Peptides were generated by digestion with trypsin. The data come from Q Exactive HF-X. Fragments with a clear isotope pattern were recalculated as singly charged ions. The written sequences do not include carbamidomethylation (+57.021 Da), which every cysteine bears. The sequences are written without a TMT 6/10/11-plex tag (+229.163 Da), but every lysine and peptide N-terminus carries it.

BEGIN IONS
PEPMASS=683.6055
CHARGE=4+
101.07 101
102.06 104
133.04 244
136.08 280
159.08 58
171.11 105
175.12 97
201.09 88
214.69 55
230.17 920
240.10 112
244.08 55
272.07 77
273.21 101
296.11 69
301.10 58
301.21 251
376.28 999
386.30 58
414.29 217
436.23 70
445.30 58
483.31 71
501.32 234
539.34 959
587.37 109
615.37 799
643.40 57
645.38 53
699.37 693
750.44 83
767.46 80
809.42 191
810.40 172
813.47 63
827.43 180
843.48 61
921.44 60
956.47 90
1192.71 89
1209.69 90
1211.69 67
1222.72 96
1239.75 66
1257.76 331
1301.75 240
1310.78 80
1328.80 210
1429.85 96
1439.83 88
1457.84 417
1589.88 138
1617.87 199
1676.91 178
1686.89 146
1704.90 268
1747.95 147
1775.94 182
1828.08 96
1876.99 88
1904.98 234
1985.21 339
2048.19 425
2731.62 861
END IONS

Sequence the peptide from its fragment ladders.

The precursor appears at m/z 683.6055 with charge 4+; its neutral mass is 2730.393 Da.

y ions, from the C-terminus, starting at water plus a proton (19.018):
y1 376.28: +357.26 = K(+229.16)
y2 539.34: +163.06 = Y
y3 699.37: +160.03 = C(+57.02)
y4 827.43: +128.06 = Q
y5 956.47: +129.04 = E
Delta (MH+ - last y): 1774.93 = residues not identified by this step

Take a proton (1.007) as the start and read the b series from the N-terminus:
b1 301.21: +300.20 = A with the terminal +229.16
b2 414.29: +113.08 = L/I
b3 501.32: +87.03 = S
b4 615.37: +114.05 = N
b6 813.47: +198.10 = possibly P + T
b8 1257.76: +444.29 = possibly K(+229.16) + S
b9 1328.80: +71.04 = A
b10 1457.84: +129.04 = E
b11 1617.87: +160.03 = C(+57.02)
b12 1704.90: +87.03 = S
b13 1775.94: +71.04 = A
b14 1904.98: +129.04 = E

From these steps alone: ALSN(198.10 Da)(444.29 Da)AECSAEQCYK. Leu and Ile weigh the same, so both are written L.

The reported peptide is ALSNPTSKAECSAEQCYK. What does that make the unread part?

PT weighs 198.100, for the gap of 198.10.
SK[+229.1629] weighs 444.290, for the gap of 444.29.
The peptide's calculated mass is 2730.393 Da.

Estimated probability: 0.99
Identified fragments: 376.28 [y1], 539.34 [y2], 699.37 [y3], 827.43 [y4], 956.47 [y5], 301.21 [b1], 414.29 [b2], 501.32 [b3], 615.37 [b4], 813.47 [b6], 1257.76 [b8], 1328.80 [b9], 1457.84 [b10], 1617.87 [b11], 1704.90 [b12], 1775.94 [b13], 1904.98 [b14], 809.42 [y4-H2O], 810.40 [y4-NH3], 483.31 [b3-H2O], 1239.75 [b8-H2O], 1310.78 [b9-H2O], 1439.83 [b10-H2O], 1686.89 [b12-H2O], 273.21 [a1], 386.30 [a2], 587.37 [a4], 1429.85 [a10], 1589.88 [a11], 1676.91 [a12], 1747.95 [a13], 1876.99 [a14], 159.08 [SA internal], 201.09 [AE internal], 445.30 [SK internal], 643.40 [PTSK internal], 645.38 [SKAE internal], 843.48 [PTSKAE internal], 101.07 [Imm-Q], 102.06 [Imm-E], 133.04 [Imm-C(cam)], 136.08 [Imm-Y], 230.17 [whole tag]